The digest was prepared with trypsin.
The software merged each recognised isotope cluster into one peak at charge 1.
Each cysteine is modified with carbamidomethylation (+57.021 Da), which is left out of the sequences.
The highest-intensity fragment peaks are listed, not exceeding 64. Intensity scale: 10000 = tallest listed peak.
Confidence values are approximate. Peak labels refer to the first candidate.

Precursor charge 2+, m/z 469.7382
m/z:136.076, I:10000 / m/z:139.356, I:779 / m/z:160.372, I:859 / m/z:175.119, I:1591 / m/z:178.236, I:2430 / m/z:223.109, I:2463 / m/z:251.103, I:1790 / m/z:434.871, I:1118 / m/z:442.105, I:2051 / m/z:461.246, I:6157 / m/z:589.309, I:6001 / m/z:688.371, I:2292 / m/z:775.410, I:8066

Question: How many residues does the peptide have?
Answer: 8 residues.

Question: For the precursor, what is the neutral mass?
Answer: 937.462 Da, from (m/z − 1.00728) × 2.

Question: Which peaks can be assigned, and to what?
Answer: {"Y immonium": 136.076, "y1": 175.119, "a2": 223.109, "b2": 251.103, "y4": 461.246, "y5": 589.309, "y6": 688.371, "y7": 775.410}

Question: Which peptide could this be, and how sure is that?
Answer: YSVQSAQR (prob. 99%)

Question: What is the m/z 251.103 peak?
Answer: At m/z 251.103: b2, corresponding to the first 2 residues (YS), charge 1+.

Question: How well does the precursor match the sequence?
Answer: The expected m/z is 469.7381, making the error +0.1 ppm.